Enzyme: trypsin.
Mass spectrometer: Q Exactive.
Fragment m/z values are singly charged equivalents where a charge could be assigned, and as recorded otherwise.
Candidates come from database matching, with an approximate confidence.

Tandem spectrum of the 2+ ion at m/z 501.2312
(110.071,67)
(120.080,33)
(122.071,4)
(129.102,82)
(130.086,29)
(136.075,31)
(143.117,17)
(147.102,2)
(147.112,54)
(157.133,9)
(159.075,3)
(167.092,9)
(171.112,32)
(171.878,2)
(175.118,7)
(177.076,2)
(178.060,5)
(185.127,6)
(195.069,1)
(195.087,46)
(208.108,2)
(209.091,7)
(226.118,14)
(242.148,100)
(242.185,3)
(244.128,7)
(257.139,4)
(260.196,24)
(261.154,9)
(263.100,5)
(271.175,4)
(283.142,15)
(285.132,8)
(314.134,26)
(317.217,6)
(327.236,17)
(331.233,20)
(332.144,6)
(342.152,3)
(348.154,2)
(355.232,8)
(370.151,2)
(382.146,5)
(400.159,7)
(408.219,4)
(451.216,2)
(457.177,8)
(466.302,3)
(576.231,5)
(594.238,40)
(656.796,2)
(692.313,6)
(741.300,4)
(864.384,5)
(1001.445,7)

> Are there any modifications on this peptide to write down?
No, nothing to report.

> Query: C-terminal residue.
Lysine, K.

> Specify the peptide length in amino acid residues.
Residue count: 8.

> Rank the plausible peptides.
1. HGHFDFNK (very strong)

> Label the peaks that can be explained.
m/z 110.071: Imm-H
m/z 120.080: Imm-F
m/z 129.102: y_1-H2O
m/z 130.086: y_1-NH3
m/z 147.112: y_1
m/z 167.092: a_2
m/z 177.076: b_2-H2O
m/z 195.087: b_2
m/z 244.128: y_2-NH3
m/z 257.139: HF-CO internal
m/z 261.154: y_2
m/z 263.100: FD internal
m/z 285.132: HF internal
m/z 314.134: b_3-H2O
m/z 332.144: b_3
m/z 342.152: GHF internal
m/z 400.159: HFD internal
m/z 408.219: y_3
m/z 457.177: GHFD internal
m/z 576.231: b_5-H2O
m/z 594.238: b_5
m/z 741.300: b_6
m/z 864.384: y_7
m/z 1001.445: precursor

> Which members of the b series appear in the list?
b2, b3, b5 and b6.

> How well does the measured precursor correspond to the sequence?
The deviation from the calculated m/z of 501.2330 is -3.7 ppm.

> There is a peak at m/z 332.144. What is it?
At m/z 332.144 the ion is b_3, which denotes the first 3 residues (HGH), charge 1+.

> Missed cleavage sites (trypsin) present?
None.